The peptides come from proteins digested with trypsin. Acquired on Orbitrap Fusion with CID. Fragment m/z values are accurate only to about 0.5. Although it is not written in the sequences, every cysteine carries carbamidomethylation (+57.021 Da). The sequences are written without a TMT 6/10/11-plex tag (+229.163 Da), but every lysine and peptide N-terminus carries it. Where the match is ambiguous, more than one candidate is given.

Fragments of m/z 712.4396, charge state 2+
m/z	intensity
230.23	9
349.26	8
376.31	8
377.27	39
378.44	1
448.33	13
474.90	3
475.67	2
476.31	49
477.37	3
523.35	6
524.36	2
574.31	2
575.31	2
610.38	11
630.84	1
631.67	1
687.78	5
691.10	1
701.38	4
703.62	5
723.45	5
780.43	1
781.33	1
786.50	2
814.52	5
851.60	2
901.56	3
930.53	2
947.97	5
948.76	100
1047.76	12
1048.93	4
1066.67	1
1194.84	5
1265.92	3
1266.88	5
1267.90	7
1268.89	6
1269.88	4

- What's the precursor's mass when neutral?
  Using (m/z − 1.00728) × 2, the mass is 1422.865 Da.

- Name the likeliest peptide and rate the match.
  {"FVPQLSFK": 0.99}

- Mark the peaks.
  - 376.31: y_1
- 523.35: y_2
- 610.38: y_3
- 723.45: y_4
- 851.60: y_5
- 948.76: y_6
- 474.90: y_6²⁺
- 1047.76: y_7
- 377.27: b_1
- 476.31: b_2
- 701.38: b_4
- 814.52: b_5
- 901.56: b_6
- 930.53: y_6-H2O
- 349.26: a_1
- 448.33: a_2
- 703.62: precursor-H2O²⁺
- 378.44: b_1+i
- 477.37: b_2+i
- 1048.93: y_7+i